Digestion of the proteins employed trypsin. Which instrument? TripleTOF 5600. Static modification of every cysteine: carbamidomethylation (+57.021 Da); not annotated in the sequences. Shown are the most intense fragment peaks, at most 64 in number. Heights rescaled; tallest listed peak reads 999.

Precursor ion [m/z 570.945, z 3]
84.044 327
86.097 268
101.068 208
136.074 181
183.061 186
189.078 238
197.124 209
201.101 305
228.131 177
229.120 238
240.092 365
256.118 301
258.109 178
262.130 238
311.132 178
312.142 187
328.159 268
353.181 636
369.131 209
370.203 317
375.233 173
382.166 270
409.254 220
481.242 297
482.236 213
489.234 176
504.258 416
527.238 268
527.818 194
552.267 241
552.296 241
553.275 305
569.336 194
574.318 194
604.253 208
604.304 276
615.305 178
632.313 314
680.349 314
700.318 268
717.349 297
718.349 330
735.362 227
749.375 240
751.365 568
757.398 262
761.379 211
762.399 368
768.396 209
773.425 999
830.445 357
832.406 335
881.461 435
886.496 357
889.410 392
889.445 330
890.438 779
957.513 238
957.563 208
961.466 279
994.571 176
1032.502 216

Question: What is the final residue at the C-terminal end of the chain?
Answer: Lysine [K].

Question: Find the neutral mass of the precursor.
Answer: From (m/z − 1.00728) × 3 we get 1709.813 Da.

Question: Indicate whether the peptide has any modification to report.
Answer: Yes, specifically cyclisation to pyroglutamate on the N-terminus.

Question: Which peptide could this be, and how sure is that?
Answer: [Gln->pyro-Glu]-QLQQAQAAGAEQEVEK
Posterior probability: 0.99

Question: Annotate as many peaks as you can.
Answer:
504.26	y4
632.31	y5
761.38	y6
832.41	y7
889.41	y8
353.18	b3
481.24	b4
552.27	b5
680.35	b6
751.37	b7
615.31	y5-NH3
84.04	a1
197.12	a2
258.11	int GAE
328.16	int QQA
370.20	int LQQ
86.10	immonium L/I

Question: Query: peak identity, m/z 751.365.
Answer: m/z 751.365 is assigned as b7, that is, the first 7 residues (QLQQAQA), charge 1+.